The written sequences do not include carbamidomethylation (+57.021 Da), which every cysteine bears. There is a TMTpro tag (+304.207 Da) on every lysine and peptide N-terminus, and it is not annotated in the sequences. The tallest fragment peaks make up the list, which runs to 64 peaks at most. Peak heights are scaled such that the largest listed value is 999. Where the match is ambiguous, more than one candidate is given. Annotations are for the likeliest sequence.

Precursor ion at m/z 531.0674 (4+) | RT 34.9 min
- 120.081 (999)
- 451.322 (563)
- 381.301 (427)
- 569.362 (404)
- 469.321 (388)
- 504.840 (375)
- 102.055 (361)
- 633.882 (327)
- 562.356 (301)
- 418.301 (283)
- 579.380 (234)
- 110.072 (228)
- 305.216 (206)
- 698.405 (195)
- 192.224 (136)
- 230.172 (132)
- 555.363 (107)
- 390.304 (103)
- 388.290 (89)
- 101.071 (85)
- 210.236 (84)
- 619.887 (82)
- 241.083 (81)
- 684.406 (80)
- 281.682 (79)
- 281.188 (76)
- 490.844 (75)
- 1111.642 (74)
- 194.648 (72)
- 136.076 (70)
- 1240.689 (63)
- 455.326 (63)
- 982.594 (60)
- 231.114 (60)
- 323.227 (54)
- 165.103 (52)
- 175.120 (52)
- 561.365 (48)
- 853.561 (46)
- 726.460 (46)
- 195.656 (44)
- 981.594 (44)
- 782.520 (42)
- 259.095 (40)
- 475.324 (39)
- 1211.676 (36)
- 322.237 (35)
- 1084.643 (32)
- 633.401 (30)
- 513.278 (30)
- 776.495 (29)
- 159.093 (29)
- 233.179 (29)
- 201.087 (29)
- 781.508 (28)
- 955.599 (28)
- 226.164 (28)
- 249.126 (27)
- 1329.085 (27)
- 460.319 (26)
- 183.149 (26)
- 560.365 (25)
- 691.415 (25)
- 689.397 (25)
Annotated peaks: y1 +K at 451.322, y1++ at 226.164, y2 +Q at 579.380, b1 +I at 418.301, b3++ +SK at 469.321, b4++ +A at 504.840, b5++ +E at 569.362, b6++ +E at 633.882, b7++ +E at 698.405, y2-NH3 at 562.356, y2-NH3++ at 281.682, b3-H2O++ at 460.319, b7-H2O++ at 689.397, a1 at 390.304, internal AE at 201.087, internal EE-H2O at 241.083, internal EE at 259.095, imm. Q at 101.071, imm. E at 102.055, imm. F at 120.081, tag ion at 305.216
Rank 1: ISKAEEEFQK - 0.99
Molecular formula: C77[13C]21H160N16[15N]6O28 | Calculated monoisotopic mass: 2120.2299 Da | Error: +5.0 ppm | Explained intensity: 64% | Order not fixed by the main ion series: S2-K3

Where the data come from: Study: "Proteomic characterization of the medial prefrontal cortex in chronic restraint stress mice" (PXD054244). The sample was sourced from Mus musculus. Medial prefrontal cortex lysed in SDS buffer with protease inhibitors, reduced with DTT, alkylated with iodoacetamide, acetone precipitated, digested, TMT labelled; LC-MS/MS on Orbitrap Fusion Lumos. Sample details: material: medial prefrontal cortex. Proteolysis: trypsin. Instrument used: Orbitrap Fusion Lumos.